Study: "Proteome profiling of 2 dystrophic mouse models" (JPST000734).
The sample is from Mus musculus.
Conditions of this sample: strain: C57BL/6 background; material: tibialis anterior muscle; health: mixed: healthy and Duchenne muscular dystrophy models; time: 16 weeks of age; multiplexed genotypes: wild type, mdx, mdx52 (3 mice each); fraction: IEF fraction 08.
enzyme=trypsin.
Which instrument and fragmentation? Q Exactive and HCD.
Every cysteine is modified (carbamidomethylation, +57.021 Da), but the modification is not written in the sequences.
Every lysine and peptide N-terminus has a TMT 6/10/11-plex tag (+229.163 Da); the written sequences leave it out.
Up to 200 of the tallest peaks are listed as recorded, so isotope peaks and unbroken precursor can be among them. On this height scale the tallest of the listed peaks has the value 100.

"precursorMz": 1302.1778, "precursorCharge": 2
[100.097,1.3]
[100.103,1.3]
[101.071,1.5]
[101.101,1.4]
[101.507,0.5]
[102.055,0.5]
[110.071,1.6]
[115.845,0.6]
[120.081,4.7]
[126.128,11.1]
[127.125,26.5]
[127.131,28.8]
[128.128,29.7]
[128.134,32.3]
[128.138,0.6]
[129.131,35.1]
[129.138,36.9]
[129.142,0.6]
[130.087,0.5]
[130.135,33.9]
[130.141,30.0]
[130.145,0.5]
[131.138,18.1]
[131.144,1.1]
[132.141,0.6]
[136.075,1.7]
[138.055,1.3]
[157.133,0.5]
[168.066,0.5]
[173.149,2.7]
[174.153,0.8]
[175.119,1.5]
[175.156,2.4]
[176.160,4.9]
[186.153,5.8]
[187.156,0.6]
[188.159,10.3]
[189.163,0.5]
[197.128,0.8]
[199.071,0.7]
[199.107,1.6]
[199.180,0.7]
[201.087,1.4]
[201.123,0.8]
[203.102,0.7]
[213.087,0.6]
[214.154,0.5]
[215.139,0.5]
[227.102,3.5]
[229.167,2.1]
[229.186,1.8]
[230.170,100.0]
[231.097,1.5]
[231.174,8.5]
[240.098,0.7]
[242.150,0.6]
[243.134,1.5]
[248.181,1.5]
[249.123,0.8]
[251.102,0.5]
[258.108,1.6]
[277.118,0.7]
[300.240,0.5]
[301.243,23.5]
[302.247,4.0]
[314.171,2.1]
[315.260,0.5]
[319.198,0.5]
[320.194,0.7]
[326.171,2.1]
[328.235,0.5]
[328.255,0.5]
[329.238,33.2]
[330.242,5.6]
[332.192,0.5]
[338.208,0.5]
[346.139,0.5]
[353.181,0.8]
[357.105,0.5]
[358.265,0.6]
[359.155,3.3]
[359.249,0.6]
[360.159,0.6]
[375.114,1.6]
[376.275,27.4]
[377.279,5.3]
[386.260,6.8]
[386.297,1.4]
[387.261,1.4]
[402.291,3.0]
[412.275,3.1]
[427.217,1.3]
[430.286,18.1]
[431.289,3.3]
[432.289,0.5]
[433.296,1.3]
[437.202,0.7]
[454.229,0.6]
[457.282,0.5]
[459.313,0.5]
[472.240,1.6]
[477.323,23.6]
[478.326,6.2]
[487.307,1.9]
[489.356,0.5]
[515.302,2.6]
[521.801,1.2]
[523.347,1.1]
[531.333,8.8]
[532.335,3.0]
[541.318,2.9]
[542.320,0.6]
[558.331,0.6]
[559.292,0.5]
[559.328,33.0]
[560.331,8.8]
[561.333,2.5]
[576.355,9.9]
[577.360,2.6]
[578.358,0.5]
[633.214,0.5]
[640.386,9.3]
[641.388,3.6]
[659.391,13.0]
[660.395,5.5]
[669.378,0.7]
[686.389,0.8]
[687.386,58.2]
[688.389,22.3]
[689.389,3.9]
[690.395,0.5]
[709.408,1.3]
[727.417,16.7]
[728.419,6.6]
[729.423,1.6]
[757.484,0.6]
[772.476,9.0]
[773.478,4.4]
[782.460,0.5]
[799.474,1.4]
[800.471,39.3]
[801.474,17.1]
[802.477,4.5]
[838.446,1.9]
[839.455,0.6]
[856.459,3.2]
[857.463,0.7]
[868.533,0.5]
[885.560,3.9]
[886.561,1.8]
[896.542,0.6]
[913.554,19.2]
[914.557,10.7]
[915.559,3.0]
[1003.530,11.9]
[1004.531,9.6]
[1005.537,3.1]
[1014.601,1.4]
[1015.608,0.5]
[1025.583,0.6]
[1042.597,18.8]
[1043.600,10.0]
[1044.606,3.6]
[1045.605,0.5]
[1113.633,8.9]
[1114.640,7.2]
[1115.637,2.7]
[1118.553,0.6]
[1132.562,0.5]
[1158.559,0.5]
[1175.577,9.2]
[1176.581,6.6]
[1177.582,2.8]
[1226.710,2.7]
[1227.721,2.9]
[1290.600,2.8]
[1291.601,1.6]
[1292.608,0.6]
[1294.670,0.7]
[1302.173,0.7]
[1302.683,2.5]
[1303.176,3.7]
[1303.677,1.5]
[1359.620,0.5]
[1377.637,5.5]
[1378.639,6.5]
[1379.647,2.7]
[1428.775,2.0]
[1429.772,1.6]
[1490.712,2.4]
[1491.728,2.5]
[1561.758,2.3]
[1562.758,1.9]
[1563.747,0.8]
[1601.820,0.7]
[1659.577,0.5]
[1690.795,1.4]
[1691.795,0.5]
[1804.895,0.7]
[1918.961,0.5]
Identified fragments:
376.28 → y(1)
477.32 → y(2)
640.39 → y(3)
727.42 → y(4)
856.46 → y(5)
1003.53 → y(6)
1118.55 → y(7)
1175.58 → y(8)
1290.60 → y(9)
1377.64 → y(10)
1490.71 → y(11)
1561.76 → y(12)
1690.80 → y(13)
329.24 → b(1)
430.29 → b(2)
559.33 → b(3)
687.39 → b(4)
800.47 → b(5)
913.55 → b(6)
1042.60 → b(7)
1113.63 → b(8)
1226.71 → b(9)
1428.78 → b(11)
358.27 → y(1)-H2O
359.25 → y(1)-NH3
459.31 → y(2)-H2O
709.41 → y(4)-H2O
838.45 → y(5)-H2O
1158.56 → y(8)-NH3
1359.62 → y(10)-H2O
412.28 → b(2)-H2O
541.32 → b(3)-H2O
669.38 → b(4)-H2O
782.46 → b(5)-H2O
301.24 → a(1)
402.29 → a(2)
531.33 → a(3)
659.39 → a(4)
772.48 → a(5)
885.56 → a(6)
1014.60 → a(7)
1302.17 → prec²⁺
201.09 → int(EA)
201.12 → int(IS)
203.10 → int(TE-CO)
213.09 → int(TE-H2O)
214.15 → int(QL-CO)
215.14 → int(IE-CO)
231.10 → int(TE)
240.10 → int(EQ-H2O)
242.15 → int(QL)
243.13 → int(IE)
249.12 → int(FE-CO)
251.10 → int(SY)
258.11 → int(EQ)
277.12 → int(FE)
314.17 → int(IEA)
359.16 → int(TEQ)
375.11 → int(SN[+0.9840]GD)
472.24 → int(TEQL)
101.07 → imm Q
102.06 → imm E
120.08 → imm F
136.08 → imm Y
230.17 → cleaved tag
126.13 → reporter ion
127.13 → reporter ion
127.13 → reporter ion
128.13 → reporter ion
128.13 → reporter ion
128.14 → reporter ion
129.13 → reporter ion
129.14 → reporter ion
129.14 → reporter ion
130.14 → reporter ion
130.14 → reporter ion
130.15 → reporter ion
131.14 → reporter ion
131.14 → reporter ion
132.14 → reporter ion M+1
231.17 → cleaved tag M+1
302.25 → a(1) M+1
330.24 → b(1) M+1
360.16 → int(TEQ) M+1
377.28 → y(1) M+1
431.29 → b(2) M+1
432.29 → b(2) M+2
478.33 → y(2) M+1
532.34 → a(3) M+1
542.32 → b(3)-H2O M+1
560.33 → b(3) M+1
561.33 → b(3) M+2
641.39 → y(3) M+1
660.40 → a(4) M+1
688.39 → b(4) M+1
689.39 → b(4) M+2
690.40 → b(4) M+3
728.42 → y(4) M+1
729.42 → y(4) M+2
773.48 → a(5) M+1
801.47 → b(5) M+1
802.48 → b(5) M+2
839.46 → y(5)-H2O M+1
857.46 → y(5) M+1
886.56 → a(6) M+1
914.56 → b(6) M+1
915.56 → b(6) M+2
1004.53 → y(6) M+1
1005.54 → y(6) M+2
1015.61 → a(7) M+1
1043.60 → b(7) M+1
1044.61 → b(7) M+2
1045.61 → b(7) M+3
1114.64 → b(8) M+1
1115.64 → b(8) M+2
1176.58 → y(8) M+1
1177.58 → y(8) M+2
1227.72 → b(9) M+1
1291.60 → y(9) M+1
1292.61 → y(9) M+2
1378.64 → y(10) M+1
1379.65 → y(10) M+2
1429.77 → b(11) M+1
1491.73 → y(11) M+1
1562.76 → y(12) M+1
1691.80 → y(13) M+1
Best match: VTEQLIEAISN[+0.9840]GDFESYTK (confidence 0.99)
Elemental formula: C110[13C]8H185N23[15N]2O40
Error: -0.4 ppm
Explained intensity: 90%
From protein: Calcium/calmodulin-dependent protein kinase type II subunit alpha (Camk2a, P11798)
Residues the ladder does not order: none